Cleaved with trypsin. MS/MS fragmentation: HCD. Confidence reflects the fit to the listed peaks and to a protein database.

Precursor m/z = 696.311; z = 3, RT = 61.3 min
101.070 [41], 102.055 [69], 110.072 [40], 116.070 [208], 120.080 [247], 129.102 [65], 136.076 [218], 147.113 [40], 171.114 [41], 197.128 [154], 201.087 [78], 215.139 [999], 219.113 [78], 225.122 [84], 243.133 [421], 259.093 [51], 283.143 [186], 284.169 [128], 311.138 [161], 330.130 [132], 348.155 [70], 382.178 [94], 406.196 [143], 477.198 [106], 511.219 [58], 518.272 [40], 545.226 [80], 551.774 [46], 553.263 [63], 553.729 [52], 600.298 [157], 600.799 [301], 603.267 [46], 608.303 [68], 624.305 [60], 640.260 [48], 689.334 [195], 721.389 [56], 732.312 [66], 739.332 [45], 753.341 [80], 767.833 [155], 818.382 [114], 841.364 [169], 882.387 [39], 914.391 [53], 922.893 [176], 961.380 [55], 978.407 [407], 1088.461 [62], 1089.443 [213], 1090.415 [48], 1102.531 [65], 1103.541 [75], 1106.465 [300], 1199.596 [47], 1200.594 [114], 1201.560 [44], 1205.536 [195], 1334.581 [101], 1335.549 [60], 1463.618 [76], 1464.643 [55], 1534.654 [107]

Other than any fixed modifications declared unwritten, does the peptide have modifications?
Modified: yes (acetylation on the N-terminus and carbamidomethylation on C10).

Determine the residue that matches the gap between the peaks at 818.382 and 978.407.
The distance between the peaks is 160.025, which fits the residue mass of cysteine (C) with carbamidomethylation, 160.031.

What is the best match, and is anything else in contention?
(+42.01)-TVYFAEEVQC(+57.02)EGNSFHK
P(correct): 0.99

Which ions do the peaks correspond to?
101.070 immonium Q, 102.055 immonium E, 110.072 immonium H, 116.070 a(1), 120.080 immonium F, 129.102 y(1)-H2O, 136.076 immonium Y, 147.113 y(1), 201.087 int(AE), 215.139 a(2), 219.113 int(FA), 225.122 b(2)-H2O, 243.133 b(2), 259.093 int(EE), 283.143 int(YF-CO), 284.169 y(2), 311.138 int(YF), 330.130 int(AEE), 348.155 int(FAE), 382.178 int(YFA), 406.196 b(3), 477.198 int(FAEE), 511.219 int(YFAE), 518.272 y(4), 545.226 y(9)-NH3 2+, 553.263 b(4), 553.729 y(9) 2+, 603.267 y(10) 2+, 624.305 b(5), 689.334 y(6), 732.312 y(12) 2+, 753.341 b(6), 767.833 y(13) 2+, 818.382 y(7), 841.364 y(14) 2+, 882.387 b(7), 914.391 y(15)-NH3 2+, 922.893 y(15) 2+, 961.380 y(8)-NH3, 978.407 y(8), 1088.461 y(9)-H2O, 1089.443 y(9)-NH3, 1106.465 y(9), 1205.536 y(10), 1334.581 y(11), 1463.618 y(12), 1534.654 y(13)

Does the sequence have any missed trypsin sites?
No.

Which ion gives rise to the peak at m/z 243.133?
m/z 243.133 represents b(2), namely the first 2 residues (TV), charge 1+.

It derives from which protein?
Cysteine and glycine-rich protein 1 (CSRP1, P21291), residues 16 to 32.

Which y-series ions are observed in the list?
y1, y2, y4, y6, y7, y8, y9, y10, y11, y12, y13, y14 and y15.